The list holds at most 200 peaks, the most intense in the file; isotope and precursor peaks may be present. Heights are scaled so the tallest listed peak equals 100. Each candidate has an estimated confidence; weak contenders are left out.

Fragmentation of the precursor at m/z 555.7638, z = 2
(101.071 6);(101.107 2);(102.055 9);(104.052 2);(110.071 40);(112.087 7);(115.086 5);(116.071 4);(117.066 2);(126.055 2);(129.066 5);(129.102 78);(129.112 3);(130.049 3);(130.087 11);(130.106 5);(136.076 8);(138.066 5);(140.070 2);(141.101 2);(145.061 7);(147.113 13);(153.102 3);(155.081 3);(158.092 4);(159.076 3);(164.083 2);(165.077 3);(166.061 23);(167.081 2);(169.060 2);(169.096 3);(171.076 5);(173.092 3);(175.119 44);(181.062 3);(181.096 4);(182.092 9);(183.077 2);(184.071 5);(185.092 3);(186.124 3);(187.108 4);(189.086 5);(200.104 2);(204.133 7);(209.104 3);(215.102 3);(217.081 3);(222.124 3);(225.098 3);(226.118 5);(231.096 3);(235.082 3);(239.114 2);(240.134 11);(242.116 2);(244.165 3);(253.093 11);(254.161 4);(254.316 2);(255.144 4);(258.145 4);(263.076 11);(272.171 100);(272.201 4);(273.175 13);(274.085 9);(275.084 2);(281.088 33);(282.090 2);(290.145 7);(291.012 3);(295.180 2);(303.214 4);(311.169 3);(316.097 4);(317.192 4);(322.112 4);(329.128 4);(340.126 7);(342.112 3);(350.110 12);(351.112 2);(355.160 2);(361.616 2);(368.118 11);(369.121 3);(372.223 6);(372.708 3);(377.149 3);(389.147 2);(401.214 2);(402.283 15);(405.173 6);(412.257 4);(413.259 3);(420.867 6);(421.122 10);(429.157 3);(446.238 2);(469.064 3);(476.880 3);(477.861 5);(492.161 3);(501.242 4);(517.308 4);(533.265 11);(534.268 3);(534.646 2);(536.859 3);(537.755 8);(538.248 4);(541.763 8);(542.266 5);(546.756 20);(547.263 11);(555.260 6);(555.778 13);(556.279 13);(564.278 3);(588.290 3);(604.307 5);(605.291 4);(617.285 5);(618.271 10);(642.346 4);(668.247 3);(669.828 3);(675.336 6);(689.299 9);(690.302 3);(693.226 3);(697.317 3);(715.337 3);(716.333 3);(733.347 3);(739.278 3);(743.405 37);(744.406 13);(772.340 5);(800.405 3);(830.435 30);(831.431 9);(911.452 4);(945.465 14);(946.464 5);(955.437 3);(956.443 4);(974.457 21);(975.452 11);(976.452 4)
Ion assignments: y1 at 175.119, y2 at 303.214, y3 at 402.283, y4 at 517.308, y6 at 743.405, y7 at 830.435, y8 at 945.465, b1 at 166.061, b2 at 281.088, b3 at 368.118, y1-NH3 at 158.092, b2-H2O at 263.076, b3-H2O at 350.110, a1 at 138.066, a2 at 253.093, a3 at 340.126, parent-H2O++ at 546.756, imm K at 101.107, imm E at 102.055, imm H at 110.071, imm R-NH3 at 112.087, imm R at 129.112, b2 isotope at 282.090, b3-H2O isotope at 351.112, b3 isotope at 369.121, y6 isotope at 744.406, y7 isotope at 831.431, y8 isotope at 946.464
Candidate sequences:
1. (+27.99)-HDSPEDVKR: fairly high, 90%
Mods: formylation on the N-terminus; Monoisotopic mass: 1109.5102 Da; Precursor error: +2.6 ppm; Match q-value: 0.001; Protein: Stress-induced-phosphoprotein 1 (STIP1, P31948); Location: 479-487; Taxon: Homo sapiens

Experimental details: Derived from Homo sapiens. Sample conditions: strain: VCaP; material: prostate cancer cell line. Cleaved with trypsin. Acquisition details: instrument Q Exactive Plus, fragmentation HCD.